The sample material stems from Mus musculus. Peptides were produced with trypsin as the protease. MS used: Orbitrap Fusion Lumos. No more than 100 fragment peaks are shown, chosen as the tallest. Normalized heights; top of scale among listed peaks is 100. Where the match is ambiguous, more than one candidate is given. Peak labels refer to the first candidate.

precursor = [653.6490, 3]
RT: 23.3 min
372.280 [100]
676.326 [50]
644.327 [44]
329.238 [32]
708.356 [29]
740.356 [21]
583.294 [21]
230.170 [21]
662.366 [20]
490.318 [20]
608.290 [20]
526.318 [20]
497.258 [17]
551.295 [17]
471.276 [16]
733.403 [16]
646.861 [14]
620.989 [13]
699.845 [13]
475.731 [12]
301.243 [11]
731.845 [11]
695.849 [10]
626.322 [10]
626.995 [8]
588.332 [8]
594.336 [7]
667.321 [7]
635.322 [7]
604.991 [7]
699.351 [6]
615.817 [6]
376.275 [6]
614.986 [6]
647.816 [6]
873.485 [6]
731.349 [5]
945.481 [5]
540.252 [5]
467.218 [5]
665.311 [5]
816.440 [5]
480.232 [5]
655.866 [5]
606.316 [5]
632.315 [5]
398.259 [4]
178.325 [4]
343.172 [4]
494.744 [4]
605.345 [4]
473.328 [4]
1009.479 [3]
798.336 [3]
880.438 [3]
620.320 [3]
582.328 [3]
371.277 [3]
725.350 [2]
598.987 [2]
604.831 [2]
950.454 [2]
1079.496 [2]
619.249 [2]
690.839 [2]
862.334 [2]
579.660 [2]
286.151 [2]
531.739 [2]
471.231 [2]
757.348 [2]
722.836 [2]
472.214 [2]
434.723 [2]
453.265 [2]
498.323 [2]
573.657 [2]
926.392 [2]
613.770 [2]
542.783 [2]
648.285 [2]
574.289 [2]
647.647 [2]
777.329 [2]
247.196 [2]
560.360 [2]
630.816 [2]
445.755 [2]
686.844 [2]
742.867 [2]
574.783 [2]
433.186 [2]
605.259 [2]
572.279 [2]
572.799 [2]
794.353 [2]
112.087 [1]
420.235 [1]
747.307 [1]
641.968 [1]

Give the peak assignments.
y1 +K(tmt) at 376.275, y2 +N at 490.318, y3 +D at 605.345, y4 +G at 662.366, y5 +A at 733.403, y6 +M(ox) at 880.438, y7 +E at 1009.479, y8++ +R at 583.294, y9++ +E at 647.816, y10++ +G at 676.326, y11++ +Q at 740.356, b1 +(tmt)-V at 329.238, b2 +C(triox) at 480.232, b3 +Q at 608.290, b4 +G at 665.311, b5 +E at 794.353, b6 +R at 950.454, b6++ at 475.731, b7 +E at 1079.496, b7++ at 540.252, b8++ +M(ox) at 613.770, y6-CH4SO at 816.440, y7-CH4SO at 945.481, y8-CH4SO++ at 551.295, y8-H2O++ at 574.289, y8-NH3++ at 574.783, y9-CH4SO++ at 615.817, y10-CH4SO++ at 644.327, y10-H2O++ at 667.321, y11-CH4SO++ at 708.356, y11-H2O++ at 731.349, y11-NH3++ at 731.845, b4-NH3 at 648.285, b5-NH3 at 777.329, b6-NH3++ at 467.218, b7-NH3++ at 531.739, b8-NH3++ at 605.259, a1 at 301.243, precursor-CH4SO+++ at 632.315, precursor-H2O+++ at 647.647, int. GER at 343.172, int. REM(ox) at 433.186, int. QGER at 471.231, int. GERE at 472.214, imm. R-NH3 at 112.087, intact tag at 230.170

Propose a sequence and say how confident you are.
(tmt)-VC(triox)QGEREM(ox)AGDNK(tmt) (0.90)

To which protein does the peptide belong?
Stress-70 protein, mitochondrial (Hspa9, P38647), residues 486 to 498.

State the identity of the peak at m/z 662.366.
The peak at m/z 662.366 comes from y4, that is, the last 4 residues (GDNK), charge 1+.